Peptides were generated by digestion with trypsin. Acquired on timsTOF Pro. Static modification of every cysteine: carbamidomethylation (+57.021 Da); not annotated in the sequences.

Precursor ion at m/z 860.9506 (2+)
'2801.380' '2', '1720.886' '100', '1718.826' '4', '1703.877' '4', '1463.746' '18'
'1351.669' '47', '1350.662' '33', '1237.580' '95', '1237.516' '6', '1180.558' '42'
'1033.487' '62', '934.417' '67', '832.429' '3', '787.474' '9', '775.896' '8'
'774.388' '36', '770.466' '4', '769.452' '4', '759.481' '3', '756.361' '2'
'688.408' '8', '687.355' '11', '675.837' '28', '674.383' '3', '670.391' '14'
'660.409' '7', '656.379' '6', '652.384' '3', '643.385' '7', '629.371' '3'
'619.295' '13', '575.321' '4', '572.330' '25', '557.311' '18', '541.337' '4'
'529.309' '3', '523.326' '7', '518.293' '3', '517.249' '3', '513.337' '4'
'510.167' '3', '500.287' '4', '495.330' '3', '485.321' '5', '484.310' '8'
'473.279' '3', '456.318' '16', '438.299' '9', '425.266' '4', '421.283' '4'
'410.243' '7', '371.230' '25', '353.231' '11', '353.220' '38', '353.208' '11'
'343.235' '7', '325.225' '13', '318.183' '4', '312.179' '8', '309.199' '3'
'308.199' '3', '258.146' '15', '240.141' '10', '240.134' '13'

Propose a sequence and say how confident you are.
* GLSILGFVCSDFIHR | 0.99

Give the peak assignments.
312.179 y_2
425.266 y_3
572.330 y_4
687.355 y_5
774.388 y_6
934.417 y_7
1033.487 y_8
517.249 y_8++
1180.558 y_9
1237.580 y_10
619.295 y_10++
1350.662 y_11
675.837 y_11++
1463.746 y_12
775.896 y_13++
832.429 y_14++
258.146 b_3
371.230 b_4
484.310 b_5
541.337 b_6
688.408 b_7
787.474 b_8
240.134 b_3-H2O
353.220 b_4-H2O
523.326 b_6-H2O
670.391 b_7-H2O
769.452 b_8-H2O
343.235 a_4
456.318 a_5
513.337 a_6
660.409 a_7
759.481 a_8
1720.886 prec
318.183 int LGF
510.167 int CSDF
1351.669 y_11 isotope